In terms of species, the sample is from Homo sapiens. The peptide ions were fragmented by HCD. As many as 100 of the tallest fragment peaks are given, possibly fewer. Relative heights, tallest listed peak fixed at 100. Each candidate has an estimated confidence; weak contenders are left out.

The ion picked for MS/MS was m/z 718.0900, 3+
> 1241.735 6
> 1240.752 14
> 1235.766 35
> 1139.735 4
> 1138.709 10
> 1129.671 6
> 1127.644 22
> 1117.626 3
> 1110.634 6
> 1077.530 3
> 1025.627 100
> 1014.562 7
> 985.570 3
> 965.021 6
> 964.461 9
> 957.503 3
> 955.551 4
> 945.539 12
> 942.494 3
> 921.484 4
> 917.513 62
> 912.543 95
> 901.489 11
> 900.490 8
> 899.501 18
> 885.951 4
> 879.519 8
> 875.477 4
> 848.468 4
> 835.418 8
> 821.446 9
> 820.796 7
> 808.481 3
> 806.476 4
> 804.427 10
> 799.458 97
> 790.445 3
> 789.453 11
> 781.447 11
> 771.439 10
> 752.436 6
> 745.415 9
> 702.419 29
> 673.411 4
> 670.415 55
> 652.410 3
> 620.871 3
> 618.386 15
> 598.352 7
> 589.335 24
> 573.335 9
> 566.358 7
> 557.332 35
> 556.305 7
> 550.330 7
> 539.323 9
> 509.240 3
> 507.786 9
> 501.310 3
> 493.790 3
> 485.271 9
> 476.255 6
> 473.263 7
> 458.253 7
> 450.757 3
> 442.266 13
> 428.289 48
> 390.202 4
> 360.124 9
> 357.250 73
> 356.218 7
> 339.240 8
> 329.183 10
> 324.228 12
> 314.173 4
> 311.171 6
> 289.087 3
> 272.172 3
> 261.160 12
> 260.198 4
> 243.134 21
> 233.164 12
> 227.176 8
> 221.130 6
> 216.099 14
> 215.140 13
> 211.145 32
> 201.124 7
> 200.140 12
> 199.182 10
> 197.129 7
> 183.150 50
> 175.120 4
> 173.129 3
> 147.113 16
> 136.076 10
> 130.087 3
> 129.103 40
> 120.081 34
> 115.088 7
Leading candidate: [Carbamyl]-REIFLSQPILLELEAPLK - fairly high, 90%
Elemental formula: C100H166N24O28
Calculated monoisotopic mass: 2151.2303 Da
Explained intensity: 65%
Cleavages seen: 11 of 17
Annotation: 147.113 y1; 260.198 y2; 357.250 y3; 428.289 y4; 557.332 y5; 670.415 y6; 799.458 y7; 912.543 y8; 1025.627 y9; 1138.709 y10; 1235.766 y11; 618.386 y11^2; 129.103 y1-H2O; 130.087 y1-NH3; 339.240 y3-H2O; 539.323 y5-H2O; 652.410 y6-H2O; 781.447 y7-H2O; 673.411 y12-H2O^2; 789.453 b13-H2O^2; 173.129 int. LS-CO; 183.150 int. PI-CO; 199.182 int. IL-CO; 201.124 int. LS; 211.145 int. PI; 215.140 int. EI-CO; 216.099 int. SQ; 227.176 int. IL; 233.164 int. IF-CO; 243.134 int. EI; 261.160 int. IF; 311.171 int. LSQ-H2O; 314.173 int. LEA; 324.228 int. PIL; 329.183 int. LSQ; 356.218 int. LLE; 390.202 int. EIF; 476.255 int. FLSQ; 566.358 int. PILLE; 120.081 imm F